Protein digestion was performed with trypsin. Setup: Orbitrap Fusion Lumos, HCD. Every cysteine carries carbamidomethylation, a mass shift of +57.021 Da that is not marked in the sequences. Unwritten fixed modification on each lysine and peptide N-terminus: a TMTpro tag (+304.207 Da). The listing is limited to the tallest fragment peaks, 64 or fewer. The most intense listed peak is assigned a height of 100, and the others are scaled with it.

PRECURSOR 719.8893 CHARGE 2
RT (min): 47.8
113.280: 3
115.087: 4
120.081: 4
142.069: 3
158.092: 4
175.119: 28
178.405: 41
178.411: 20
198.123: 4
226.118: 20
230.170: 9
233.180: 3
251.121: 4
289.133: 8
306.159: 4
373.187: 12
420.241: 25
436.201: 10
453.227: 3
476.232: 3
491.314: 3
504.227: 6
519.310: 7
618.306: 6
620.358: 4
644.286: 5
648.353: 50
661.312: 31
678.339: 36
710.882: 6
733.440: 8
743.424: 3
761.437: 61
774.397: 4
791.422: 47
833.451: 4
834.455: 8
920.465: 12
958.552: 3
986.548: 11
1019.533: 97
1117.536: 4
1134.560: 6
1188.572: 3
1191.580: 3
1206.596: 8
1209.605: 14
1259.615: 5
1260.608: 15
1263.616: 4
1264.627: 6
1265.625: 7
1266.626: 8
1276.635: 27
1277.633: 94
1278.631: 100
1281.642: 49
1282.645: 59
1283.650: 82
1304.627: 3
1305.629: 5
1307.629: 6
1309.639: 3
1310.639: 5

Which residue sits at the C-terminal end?
The residue is arginine (R).

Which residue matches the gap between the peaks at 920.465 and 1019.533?
Difference 99.068, in line with valine (V) (residue mass 99.068).

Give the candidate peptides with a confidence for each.
DVEIPQFMR
Probability correct: 0.99

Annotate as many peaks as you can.
immonium F	120.081
y1-NH3	158.092
y1	175.119
int PQ-CO	198.123
int PQ	226.118
y2-NH3	289.133
y2	306.159
int PQF	373.187
b1	420.241
y3-NH3	436.201
y3	453.227
a2	491.314
int PQFM	504.227
b2	519.310
a3	620.358
b3	648.353
y5-NH3	661.312
y5	678.339
prec-H2O++	710.882
a4	733.440
b4-H2O	743.424
b4	761.437
y6-NH3	774.397
y6	791.422
y7	920.465
a6	958.552
b6	986.548
y8	1019.533